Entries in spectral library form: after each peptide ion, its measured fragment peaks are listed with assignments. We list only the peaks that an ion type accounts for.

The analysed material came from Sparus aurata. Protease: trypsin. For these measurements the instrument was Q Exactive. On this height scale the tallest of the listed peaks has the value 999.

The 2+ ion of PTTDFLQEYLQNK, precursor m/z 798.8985
120.080[672] (imm(F))
129.102[756] (y1-H2O)
130.085[287] (y1-NH3)
136.075[570] (imm(Y))
147.112[431] (y1)
171.112[999] (a2)
181.096[345] (b2-H2O)
199.106[680] (b2)
242.148[239] (internal-LQ)
261.154[428] (y2)
282.143[255] (b3-H2O)
300.153[133] (b3)
364.148[125] (internal-TDF)
371.202[158] (y3-H2O)
372.186[275] (y3-NH3)
389.212[242] (y3)
397.169[119] (b4-H2O)
415.180[524] (b4)
502.296[244] (y4)
534.253[236] (a5)
562.247[214] (b5)
665.360[246] (y5)
794.400[271] (y6)
905.433[225] (y7-NH3)
922.456[281] (y7)
1035.539[331] (y8)
1182.610[189] (y9)
1297.635[141] (y10)
1398.673[308] (y11)
1499.730[200] (y12)
Posterior probability: 99%